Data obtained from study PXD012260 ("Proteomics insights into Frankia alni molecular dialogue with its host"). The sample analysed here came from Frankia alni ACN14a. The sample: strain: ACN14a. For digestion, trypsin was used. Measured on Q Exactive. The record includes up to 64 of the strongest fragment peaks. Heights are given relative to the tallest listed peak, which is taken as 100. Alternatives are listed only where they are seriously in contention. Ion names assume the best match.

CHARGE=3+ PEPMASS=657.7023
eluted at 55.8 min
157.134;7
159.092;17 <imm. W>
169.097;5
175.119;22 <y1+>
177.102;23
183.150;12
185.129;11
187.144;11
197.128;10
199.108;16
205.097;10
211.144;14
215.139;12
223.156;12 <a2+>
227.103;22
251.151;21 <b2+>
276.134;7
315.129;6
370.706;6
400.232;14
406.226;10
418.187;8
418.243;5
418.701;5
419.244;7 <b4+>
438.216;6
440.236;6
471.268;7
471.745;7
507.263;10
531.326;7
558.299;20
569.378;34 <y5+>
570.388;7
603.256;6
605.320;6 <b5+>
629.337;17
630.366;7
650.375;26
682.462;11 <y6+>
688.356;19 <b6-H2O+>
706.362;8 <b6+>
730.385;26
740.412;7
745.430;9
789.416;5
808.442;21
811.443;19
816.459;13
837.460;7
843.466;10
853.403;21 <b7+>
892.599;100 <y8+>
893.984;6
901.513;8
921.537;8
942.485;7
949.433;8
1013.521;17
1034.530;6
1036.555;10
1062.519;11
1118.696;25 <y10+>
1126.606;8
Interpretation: HLPAWTM[Oxidation]PEPLLPIAIR
Certainty: confident
Modified residues: oxidation on M7
Formula: C93H147N23O22S
Calculated monoisotopic mass: 1970.0812 Da
Backbone bonds with an ion: 9 of 16